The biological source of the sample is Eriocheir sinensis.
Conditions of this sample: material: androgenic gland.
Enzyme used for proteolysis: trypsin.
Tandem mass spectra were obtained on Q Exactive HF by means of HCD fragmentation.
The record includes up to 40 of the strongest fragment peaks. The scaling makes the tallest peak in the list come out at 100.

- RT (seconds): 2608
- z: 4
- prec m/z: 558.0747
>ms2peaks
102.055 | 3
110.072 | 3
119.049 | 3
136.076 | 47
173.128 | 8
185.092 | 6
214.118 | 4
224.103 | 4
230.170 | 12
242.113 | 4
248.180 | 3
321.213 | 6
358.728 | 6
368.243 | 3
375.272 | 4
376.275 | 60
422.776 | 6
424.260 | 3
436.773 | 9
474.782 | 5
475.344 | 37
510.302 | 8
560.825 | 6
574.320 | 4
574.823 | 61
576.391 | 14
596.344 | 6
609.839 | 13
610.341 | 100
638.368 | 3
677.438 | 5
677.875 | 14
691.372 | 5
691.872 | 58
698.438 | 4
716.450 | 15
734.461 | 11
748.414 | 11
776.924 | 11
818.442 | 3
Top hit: (tmt)-MK(tmt)ETAEAYLGTTVK(tmt)
Confidence in the match: 99%
Mods: a TMT 6/10/11-plex tag on the N-terminus, a TMT 6/10/11-plex tag on K2 and a TMT 6/10/11-plex tag on K14; Chemical formula: C91[13C]12H172N19[15N]3O29S; Calculated monoisotopic mass: 2228.2695 Da; Share of listed intensity explained: 80%; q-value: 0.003; Source protein: Heat shock 70 kDa protein cognate 4 (HSP70, B5AMI7); Residues: 127-140; Neutral mass: 2228.270 Da; Order not shown by the fragments: M1-E3
Interpreted peaks:
m/z 102.06: immonium E
m/z 136.08: immonium Y
m/z 230.17: whole tag
m/z 358.73: y5-H2O++
m/z 376.28: y1+
m/z 424.26: b3++
m/z 474.78: b4++
m/z 475.34: y2+
m/z 510.30: b5++
m/z 574.82: b6++
m/z 576.39: y3+
m/z 610.34: b7++
m/z 677.44: y4+
m/z 691.87: b8++
m/z 716.45: y5-H2O+
m/z 734.46: y5+
m/z 748.41: b9++
m/z 776.92: b10++
m/z 818.44: b11-H2O++